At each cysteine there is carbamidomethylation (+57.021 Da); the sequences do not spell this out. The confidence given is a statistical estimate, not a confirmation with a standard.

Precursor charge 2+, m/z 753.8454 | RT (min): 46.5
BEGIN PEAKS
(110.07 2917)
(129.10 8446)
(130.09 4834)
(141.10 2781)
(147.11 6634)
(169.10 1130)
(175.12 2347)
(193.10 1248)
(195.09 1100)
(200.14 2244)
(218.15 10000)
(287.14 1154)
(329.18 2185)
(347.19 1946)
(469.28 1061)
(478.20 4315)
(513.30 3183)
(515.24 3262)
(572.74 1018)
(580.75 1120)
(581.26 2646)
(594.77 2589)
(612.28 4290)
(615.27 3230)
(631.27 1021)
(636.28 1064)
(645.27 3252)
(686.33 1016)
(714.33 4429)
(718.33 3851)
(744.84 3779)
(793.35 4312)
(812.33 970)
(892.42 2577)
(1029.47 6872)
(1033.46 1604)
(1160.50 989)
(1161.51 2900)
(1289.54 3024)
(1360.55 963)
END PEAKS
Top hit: APDGHHVWEMEAK, 99%
Modifications: none
Elemental formula: C66H95N19O20S
Theoretical neutral mass: 1505.6721 Da
Precursor error: +2.7 ppm
Intensity explained: 70%
Protein's organism: Homo sapiens
Measured neutral mass: 1505.676 Da
Residues the ladder does not order: G4-H5, W8-M10
Annotation: y2 = 218.15, y1-H2O = 129.10, y1 = 147.11, y1-NH3 = 130.09, b7 = 714.33, b5 = 478.20, y6 = 793.35, y10(2+) = 612.28, y12(2+) = 718.33, prec-H2O(2+) = 744.84, b11(2+) = 645.27, b6 = 615.27, b11 = 1289.54, imm H = 110.07, a2 = 141.10, y7 = 892.42, y2-H2O = 200.14, y3-H2O = 329.18, y3 = 347.19, b2 = 169.10, b10(2+) = 580.75, int. GH = 195.09, b10 = 1160.50

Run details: The sample analysed here came from Homo sapiens. Sample conditions: material: peripheral blood mononuclear cell nuclear extract; treatment: none (nuclear proteome); extract: nuclear extract, FASP digest; method: label-free, SAX fractionation; fraction: SAX pH 6. The sample was digested using trypsin. Method used for fragmentation: HCD.